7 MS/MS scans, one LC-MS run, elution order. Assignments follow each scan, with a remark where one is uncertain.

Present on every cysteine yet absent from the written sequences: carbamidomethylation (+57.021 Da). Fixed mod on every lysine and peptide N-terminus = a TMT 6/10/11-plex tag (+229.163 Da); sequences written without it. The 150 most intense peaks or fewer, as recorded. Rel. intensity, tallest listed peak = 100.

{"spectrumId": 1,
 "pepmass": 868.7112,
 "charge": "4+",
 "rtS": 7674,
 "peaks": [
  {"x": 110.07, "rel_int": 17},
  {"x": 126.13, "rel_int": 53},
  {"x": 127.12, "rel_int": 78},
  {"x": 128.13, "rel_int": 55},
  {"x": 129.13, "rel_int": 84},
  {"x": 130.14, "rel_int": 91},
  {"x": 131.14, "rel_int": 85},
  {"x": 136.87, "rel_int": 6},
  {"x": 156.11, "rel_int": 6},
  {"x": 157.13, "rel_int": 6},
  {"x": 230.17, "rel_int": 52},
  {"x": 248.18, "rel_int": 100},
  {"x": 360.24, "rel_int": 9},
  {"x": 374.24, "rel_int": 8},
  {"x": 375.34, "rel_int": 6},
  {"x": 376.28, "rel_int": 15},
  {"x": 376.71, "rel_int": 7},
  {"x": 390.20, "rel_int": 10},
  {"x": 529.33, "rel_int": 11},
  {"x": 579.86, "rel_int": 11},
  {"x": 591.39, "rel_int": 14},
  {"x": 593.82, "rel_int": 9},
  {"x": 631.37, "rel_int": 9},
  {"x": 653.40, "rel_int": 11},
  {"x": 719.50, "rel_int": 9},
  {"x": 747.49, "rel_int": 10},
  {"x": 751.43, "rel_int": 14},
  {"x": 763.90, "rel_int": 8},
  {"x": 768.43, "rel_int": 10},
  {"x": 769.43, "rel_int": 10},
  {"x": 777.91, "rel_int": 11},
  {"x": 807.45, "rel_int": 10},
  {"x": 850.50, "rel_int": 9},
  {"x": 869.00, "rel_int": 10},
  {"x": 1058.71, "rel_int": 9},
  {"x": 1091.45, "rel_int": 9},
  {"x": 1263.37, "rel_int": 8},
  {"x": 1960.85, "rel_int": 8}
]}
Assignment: no peptide assigned

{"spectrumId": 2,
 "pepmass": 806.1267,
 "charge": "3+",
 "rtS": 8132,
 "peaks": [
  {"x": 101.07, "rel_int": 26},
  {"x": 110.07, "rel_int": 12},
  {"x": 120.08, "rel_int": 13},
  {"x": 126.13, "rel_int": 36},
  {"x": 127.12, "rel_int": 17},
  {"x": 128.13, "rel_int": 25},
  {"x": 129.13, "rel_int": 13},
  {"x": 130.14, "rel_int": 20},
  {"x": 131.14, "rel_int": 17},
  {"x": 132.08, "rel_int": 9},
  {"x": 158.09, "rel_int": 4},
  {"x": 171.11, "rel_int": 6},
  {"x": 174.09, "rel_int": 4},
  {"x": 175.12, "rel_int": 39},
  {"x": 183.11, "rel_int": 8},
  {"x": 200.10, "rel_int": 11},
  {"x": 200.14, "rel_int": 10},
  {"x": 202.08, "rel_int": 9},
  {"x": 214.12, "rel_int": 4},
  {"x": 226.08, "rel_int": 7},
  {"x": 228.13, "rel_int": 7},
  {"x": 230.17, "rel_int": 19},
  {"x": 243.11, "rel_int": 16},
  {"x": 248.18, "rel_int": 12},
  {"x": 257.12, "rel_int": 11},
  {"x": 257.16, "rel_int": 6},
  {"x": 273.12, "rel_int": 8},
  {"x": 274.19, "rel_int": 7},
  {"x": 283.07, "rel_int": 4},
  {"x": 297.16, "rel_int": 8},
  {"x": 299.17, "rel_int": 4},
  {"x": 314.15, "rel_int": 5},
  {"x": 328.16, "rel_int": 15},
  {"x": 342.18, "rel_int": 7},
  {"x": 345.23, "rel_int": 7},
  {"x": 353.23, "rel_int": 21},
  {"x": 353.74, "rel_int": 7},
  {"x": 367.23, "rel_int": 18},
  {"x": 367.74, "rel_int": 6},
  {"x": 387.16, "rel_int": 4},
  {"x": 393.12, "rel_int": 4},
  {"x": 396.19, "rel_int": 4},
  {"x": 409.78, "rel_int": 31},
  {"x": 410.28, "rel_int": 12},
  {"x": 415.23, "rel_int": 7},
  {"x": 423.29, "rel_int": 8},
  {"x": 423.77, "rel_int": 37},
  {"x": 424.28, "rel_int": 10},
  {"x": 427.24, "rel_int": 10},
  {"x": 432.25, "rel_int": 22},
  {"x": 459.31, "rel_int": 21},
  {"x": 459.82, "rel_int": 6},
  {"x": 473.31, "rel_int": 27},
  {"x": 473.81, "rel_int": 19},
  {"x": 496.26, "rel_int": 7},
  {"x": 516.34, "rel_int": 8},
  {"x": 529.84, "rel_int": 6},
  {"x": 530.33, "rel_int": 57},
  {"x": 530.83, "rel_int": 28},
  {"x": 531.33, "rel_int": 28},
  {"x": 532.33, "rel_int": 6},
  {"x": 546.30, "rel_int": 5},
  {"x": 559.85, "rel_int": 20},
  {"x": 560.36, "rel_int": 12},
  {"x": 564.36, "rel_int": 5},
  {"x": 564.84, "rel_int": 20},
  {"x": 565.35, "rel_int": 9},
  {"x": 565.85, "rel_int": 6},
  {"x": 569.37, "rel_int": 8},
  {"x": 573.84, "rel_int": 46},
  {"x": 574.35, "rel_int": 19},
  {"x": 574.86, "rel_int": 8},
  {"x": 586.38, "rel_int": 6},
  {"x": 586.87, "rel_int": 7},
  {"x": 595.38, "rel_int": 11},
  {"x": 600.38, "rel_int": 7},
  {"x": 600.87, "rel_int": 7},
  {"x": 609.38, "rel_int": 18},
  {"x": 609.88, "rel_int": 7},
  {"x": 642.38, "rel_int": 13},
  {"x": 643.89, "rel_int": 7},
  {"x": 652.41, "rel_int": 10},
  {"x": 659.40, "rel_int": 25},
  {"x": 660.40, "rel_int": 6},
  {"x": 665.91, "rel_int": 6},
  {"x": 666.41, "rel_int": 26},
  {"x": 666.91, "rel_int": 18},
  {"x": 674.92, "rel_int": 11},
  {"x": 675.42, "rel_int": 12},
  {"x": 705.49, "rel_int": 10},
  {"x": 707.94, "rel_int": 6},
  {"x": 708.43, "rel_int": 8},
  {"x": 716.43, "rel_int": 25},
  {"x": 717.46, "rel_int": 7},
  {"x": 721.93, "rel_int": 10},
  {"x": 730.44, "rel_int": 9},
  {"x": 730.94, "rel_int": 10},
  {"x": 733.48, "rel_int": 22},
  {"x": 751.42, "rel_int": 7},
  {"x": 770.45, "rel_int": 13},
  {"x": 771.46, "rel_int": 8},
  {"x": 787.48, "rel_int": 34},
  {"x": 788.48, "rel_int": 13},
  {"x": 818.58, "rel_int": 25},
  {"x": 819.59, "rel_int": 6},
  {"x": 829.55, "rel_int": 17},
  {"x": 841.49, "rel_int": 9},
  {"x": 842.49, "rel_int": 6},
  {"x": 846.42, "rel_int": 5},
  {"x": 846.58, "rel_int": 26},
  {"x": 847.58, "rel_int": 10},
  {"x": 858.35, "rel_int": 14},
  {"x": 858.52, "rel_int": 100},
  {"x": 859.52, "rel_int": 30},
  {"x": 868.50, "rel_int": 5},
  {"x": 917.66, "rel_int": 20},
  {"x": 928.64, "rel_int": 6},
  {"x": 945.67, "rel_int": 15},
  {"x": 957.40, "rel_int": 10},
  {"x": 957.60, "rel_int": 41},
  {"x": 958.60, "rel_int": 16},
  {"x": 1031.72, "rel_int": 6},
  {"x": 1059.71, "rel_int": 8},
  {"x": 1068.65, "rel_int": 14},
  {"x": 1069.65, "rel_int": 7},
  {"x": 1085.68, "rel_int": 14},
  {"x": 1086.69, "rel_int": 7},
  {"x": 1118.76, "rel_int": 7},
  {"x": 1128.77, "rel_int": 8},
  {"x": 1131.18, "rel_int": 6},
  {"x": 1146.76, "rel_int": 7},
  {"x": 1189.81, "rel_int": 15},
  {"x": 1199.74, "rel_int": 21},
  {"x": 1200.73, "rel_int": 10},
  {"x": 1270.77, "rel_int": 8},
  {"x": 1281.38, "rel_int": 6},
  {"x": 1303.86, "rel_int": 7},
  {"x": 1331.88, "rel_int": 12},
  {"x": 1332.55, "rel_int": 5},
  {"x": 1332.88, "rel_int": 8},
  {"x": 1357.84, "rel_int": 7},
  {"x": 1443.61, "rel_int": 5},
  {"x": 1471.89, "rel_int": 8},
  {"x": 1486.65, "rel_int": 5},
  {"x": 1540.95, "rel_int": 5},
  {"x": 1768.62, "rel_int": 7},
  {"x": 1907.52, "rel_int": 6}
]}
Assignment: RTVFLVNSANQVAQQVSAVR (confidence 0.99)
Error: +1.4 ppm
Protein: Endoribonuclease Dicer (Dicer1, Q8R418)
Taxon: Mus musculus
Matched peaks: {"858.52": "y_8", "530.33": "b_7^2+", "573.84": "b_8^2+", "957.60": "y_9", "175.12": "y_1", "423.77": "b_5^2+", "787.48": "y_7", "859.52": "y_8 iso1", "531.33": "y_5", "473.31": "b_6^2+", "666.41": "b_10^2+", "846.58": "b_5", "659.40": "y_6", "716.43": "b_4-NH3", "818.58": "a_5", "432.25": "y_4", "733.48": "b_4", "1199.74": "y_11 or b_9-H2O", "459.31": "a_2", "917.66": "a_6", "367.23": "b_4^2+", "609.38": "b_9^2+", "829.55": "b_5-NH3", "958.60": "y_9 iso1", "945.67": "b_6", "1085.68": "y_10", "1068.65": "y_10-NH3", "120.08": "immonium F", "788.48": "y_7 iso1", "770.45": "y_7-NH3", "642.38": "y_6-NH3", "1331.88": "b_10", "705.49": "a_4", "847.58": "b_5 iso1", "730.44": "b_11^2+", "841.49": "y_8-NH3", "1059.71": "b_7", "569.37": "b_3-NH3", "1128.77": "b_8-H2O", "1471.89": "y_14", "771.46": "y_7-NH3 iso1", "1270.77": "y_12", "717.46": "b_4-NH3 iso1", "1118.76": "a_8", "1086.69": "y_10 iso1", "415.23": "y_4-NH3", "1146.76": "b_8", "1069.65": "y_10-NH3 iso1", "1357.84": "y_13", "345.23": "y_3", "600.38": "y_11^2+", "1031.72": "a_7", "532.33": "y_5 iso1", "928.64": "b_6-NH3", "586.38": "b_3", "660.40": "y_6 iso1", "1540.95": "b_12-H2O", "158.09": "y_1-NH3"}

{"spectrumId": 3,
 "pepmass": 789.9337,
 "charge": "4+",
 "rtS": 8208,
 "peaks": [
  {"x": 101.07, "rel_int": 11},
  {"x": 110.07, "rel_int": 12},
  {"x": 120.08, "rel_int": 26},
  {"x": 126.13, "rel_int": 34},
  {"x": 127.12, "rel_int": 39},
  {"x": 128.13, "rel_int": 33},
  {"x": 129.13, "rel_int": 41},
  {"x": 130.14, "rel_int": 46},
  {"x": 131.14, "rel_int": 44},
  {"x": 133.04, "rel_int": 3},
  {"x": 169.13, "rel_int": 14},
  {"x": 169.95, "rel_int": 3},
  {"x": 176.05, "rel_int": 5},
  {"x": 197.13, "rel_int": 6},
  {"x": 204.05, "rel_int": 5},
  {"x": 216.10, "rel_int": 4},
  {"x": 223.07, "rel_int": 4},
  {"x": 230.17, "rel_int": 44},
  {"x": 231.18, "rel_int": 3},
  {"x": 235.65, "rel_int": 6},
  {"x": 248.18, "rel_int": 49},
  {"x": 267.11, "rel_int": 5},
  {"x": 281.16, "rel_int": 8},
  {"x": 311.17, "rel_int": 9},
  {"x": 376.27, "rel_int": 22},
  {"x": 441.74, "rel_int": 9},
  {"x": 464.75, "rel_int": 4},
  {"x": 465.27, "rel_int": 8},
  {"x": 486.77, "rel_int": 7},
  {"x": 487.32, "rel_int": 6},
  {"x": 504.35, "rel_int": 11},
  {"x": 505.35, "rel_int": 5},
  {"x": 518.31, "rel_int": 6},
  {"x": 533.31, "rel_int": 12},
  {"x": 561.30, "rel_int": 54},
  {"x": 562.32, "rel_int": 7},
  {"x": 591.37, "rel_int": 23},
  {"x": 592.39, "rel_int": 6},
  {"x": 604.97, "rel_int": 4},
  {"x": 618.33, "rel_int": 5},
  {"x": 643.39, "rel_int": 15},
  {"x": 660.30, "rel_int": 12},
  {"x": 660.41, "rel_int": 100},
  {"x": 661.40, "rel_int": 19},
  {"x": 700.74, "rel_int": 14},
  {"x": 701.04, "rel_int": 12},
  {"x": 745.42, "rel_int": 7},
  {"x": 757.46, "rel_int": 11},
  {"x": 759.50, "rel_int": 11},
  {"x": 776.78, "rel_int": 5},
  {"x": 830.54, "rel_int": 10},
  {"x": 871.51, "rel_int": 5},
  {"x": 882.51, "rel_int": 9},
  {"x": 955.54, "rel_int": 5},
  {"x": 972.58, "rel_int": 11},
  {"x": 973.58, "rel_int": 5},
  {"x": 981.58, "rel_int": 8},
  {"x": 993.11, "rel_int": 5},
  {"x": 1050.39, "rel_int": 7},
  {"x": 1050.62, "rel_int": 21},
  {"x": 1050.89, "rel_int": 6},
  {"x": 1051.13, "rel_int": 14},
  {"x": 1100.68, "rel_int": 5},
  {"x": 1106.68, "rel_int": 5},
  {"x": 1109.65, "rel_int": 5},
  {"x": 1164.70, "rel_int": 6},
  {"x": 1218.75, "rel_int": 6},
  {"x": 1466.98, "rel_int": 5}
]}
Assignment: none found

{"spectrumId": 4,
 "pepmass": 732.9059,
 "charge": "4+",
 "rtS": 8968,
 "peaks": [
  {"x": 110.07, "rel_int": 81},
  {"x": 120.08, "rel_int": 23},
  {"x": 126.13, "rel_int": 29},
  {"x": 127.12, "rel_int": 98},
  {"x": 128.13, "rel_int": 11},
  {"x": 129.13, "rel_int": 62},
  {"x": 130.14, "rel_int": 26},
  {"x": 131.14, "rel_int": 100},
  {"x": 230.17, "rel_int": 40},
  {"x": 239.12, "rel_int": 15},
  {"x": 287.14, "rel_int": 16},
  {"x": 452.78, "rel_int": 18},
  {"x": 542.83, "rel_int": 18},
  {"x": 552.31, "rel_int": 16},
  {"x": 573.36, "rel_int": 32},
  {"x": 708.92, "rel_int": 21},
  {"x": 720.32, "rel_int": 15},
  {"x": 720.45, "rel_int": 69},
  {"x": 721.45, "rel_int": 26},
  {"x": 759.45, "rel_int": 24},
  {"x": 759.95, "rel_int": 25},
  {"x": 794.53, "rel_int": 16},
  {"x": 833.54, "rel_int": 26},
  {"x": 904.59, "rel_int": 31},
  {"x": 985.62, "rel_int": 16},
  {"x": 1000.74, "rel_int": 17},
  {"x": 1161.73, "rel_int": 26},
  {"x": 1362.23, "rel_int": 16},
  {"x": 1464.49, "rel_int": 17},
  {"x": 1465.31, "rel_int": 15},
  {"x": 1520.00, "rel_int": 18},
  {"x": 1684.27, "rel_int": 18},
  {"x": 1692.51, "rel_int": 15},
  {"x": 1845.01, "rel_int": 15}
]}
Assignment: no confident match

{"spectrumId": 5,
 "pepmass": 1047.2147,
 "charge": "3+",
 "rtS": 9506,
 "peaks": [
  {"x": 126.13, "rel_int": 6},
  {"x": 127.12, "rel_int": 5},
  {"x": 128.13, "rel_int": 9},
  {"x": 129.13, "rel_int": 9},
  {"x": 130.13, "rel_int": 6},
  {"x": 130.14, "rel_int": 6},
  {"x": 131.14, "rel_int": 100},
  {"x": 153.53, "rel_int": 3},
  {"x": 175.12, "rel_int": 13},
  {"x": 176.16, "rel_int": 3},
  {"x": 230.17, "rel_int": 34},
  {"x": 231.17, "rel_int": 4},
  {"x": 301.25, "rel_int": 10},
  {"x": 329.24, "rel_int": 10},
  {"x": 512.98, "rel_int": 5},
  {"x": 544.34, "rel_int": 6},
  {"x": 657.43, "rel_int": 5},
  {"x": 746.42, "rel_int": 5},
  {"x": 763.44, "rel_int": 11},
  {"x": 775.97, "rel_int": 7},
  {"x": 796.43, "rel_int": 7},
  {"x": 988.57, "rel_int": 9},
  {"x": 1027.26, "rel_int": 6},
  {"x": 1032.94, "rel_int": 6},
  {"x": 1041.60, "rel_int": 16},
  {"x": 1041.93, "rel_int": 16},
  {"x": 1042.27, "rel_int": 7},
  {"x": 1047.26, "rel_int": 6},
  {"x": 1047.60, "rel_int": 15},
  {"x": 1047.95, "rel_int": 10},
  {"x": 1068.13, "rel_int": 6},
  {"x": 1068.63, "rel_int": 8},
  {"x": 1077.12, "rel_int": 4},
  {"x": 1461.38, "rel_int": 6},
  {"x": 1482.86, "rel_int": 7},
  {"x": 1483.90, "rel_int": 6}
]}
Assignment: VTNLSEDTRETDLQELFRPFGSISR (confidence 0.90)
Error: +2.4 ppm
Protein: Eukaryotic translation initiation factor 3 subunit G (Eif3g, Q9Z1D1)
Taxon: Mus musculus
Matched peaks: {"1041.60": "prec-H2O^3+", "175.12": "y_1", "763.44": "y_7", "301.25": "a_1", "329.24": "b_1", "988.57": "b_7", "544.34": "b_3", "657.43": "b_4", "746.42": "y_7-NH3"}

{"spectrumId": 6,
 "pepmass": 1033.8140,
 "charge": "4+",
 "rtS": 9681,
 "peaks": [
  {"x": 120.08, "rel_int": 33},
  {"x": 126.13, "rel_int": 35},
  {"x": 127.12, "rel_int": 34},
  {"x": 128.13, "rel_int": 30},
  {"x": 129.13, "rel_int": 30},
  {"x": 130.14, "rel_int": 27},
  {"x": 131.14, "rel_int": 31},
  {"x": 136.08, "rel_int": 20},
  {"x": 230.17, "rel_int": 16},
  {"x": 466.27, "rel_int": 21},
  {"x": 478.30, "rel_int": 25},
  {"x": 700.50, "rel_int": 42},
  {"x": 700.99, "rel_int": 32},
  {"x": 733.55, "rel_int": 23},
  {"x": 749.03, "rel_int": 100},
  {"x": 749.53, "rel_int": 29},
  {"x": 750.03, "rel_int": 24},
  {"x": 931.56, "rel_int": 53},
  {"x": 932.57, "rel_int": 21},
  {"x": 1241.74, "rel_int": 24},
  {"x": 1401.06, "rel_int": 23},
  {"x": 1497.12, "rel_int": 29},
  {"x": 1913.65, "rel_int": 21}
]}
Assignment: TFPVQEYFLEDCIQM[+15.9949]TQFIPPPKDKK (confidence 0.60); or another sequence or form (confidence 0.40)
Matched peaks: {"749.03": "y_7^2+", "931.56": "b_6", "700.50": "y_6^2+", "120.08": "immonium F", "1497.12": "y_7", "478.30": "b_2", "1241.74": "b_8", "733.55": "y_2", "932.57": "b_6 iso1", "466.27": "b_6^2+", "136.08": "immonium Y"}

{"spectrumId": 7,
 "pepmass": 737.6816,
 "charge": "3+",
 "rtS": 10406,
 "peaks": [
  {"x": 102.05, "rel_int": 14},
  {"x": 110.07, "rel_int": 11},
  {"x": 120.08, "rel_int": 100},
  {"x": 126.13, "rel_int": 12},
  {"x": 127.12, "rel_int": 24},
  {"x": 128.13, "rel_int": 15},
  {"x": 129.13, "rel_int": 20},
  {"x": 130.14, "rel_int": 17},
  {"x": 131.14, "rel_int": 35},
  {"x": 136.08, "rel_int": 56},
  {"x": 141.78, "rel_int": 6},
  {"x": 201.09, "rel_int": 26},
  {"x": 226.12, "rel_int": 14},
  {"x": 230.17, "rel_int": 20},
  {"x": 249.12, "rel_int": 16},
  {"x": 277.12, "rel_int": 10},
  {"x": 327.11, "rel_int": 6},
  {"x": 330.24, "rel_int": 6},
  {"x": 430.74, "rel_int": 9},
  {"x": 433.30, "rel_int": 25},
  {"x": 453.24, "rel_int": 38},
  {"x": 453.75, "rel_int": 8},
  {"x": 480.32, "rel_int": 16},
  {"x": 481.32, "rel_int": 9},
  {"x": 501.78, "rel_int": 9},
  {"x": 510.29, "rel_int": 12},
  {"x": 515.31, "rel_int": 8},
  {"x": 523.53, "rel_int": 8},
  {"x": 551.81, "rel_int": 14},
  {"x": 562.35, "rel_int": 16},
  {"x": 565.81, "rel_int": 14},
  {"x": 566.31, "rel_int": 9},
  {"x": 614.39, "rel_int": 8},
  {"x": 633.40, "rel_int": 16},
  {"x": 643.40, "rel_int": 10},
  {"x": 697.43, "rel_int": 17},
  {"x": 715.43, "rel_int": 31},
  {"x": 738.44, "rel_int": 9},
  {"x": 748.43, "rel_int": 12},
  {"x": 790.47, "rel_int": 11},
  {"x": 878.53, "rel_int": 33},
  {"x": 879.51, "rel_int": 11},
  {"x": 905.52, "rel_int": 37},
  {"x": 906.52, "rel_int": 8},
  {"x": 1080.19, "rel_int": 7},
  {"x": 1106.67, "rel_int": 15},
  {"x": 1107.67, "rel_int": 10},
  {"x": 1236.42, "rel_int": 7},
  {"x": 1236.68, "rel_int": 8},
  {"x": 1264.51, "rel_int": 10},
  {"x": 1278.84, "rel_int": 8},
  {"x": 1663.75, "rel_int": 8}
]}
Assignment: IHYFDPQYFEFEFEA (confidence 0.90)
Error: +1.4 ppm
Protein: Eukaryotic translation initiation factor 3 subunit I (Eif3i, Q9QZD9)
Taxon: Mus musculus
Matched peaks: {"120.08": "immonium F", "136.08": "immonium Y", "453.24": "b_5^2+", "905.52": "b_5", "201.09": "y_2-H2O", "480.32": "b_2", "565.81": "b_7^2+", "790.47": "b_4", "110.07": "immonium H", "643.40": "b_3", "501.78": "b_6^2+", "906.52": "b_5 iso1"}

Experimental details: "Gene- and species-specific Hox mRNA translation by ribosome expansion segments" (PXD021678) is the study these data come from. Organism: Mus musculus. 4xS1m aptamer RNA affinity pulldown from cryomilled lysates, RNase A elution, reduction/alkylation, trypsin digestion, C18 desalting, TMT 6plex labelling; nano-UPLC C18 180 min gradient, Orbitrap Elite data-dependent top-15 HCD. Recorded for this sample: strain: FVB; material: embryo lysate; time: embryonic day 11.5; extract: 4xS1m aptamer RNA pulldown, RNase A eluate. Proteolytic enzyme: trypsin. Instrument: LTQ Orbitrap Elite; fragmentation: HCD. Fragment m/z values are accurate only to about 0.5.